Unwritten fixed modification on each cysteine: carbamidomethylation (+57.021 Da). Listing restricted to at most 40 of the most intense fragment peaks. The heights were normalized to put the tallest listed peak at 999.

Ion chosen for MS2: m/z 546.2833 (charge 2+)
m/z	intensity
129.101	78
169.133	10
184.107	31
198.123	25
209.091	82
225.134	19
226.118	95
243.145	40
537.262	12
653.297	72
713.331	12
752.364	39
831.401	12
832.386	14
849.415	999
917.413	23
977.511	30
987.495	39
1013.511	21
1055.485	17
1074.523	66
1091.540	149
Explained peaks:
* 653.297 = y6
* 752.364 = y7
* 849.415 = y8
* 977.511 = y9
* 243.145 = b2
* 831.401 = y8-H2O
* 832.386 = y8-NH3
* 225.134 = b2-H2O
* 226.118 = b2-NH3
Leading candidate: NKPVSYNGGR
Estimated confidence: 90%
Modified residues: none | Elemental formula: C46H74N16O15 | Share of listed intensity explained: 70% | Bond coverage: 4 of 9

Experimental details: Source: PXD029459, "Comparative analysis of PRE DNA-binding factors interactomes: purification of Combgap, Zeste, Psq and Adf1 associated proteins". Sample origin: Drosophila melanogaster. Sample conditions: strain: S2 cells; material: nuclear extract; extract: immunoprecipitation eluate. Protease used: trypsin. MS used: Orbitrap Fusion Lumos.